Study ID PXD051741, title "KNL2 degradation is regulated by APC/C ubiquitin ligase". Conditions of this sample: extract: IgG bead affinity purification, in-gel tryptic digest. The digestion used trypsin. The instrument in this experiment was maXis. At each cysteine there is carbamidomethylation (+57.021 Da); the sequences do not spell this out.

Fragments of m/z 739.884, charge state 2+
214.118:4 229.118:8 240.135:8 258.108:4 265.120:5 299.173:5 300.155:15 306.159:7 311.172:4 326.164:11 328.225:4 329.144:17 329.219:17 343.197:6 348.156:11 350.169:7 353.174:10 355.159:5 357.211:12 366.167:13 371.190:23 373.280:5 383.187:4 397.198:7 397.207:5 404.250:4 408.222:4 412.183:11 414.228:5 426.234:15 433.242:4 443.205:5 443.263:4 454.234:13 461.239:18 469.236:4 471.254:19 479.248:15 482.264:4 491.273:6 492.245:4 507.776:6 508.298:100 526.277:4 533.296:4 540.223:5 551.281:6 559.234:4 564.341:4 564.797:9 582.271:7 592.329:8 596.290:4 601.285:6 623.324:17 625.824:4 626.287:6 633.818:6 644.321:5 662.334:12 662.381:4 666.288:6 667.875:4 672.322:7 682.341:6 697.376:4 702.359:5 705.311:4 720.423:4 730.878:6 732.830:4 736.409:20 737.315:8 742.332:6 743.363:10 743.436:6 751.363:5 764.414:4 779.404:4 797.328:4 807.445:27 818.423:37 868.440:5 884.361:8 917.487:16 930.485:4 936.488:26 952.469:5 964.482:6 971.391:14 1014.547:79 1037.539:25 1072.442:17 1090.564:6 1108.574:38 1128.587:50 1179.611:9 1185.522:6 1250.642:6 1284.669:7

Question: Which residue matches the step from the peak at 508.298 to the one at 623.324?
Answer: The difference is 115.026, which corresponds to aspartate (D), residue mass 115.027.

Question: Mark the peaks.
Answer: 214.118 [int. AAA], 229.118 [b_2], 258.108 [int. DAA], 300.155 [b_3], 329.144 [int. DAAA], 343.197 [a_4], 371.190 [b_4], 397.207 [int. ALDP], 491.273 [y_4-NH3], 508.298 [y_4], 623.324 [y_5], 625.824 [y_12++], 644.321 [a_7], 672.322 [b_7], 730.878 [p-H2O++], 736.409 [y_6], 743.363 [b_8], 807.445 [y_7], 936.488 [y_8], 1037.539 [y_9], 1090.564 [y_10-H2O], 1108.574 [y_10], 1179.611 [y_11], 1250.642 [y_12]

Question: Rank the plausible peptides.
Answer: IDAAATEALDPHVR (0.99)

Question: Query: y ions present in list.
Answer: y4, y5, y6, y7, y8, y9, y10, y11 and y12.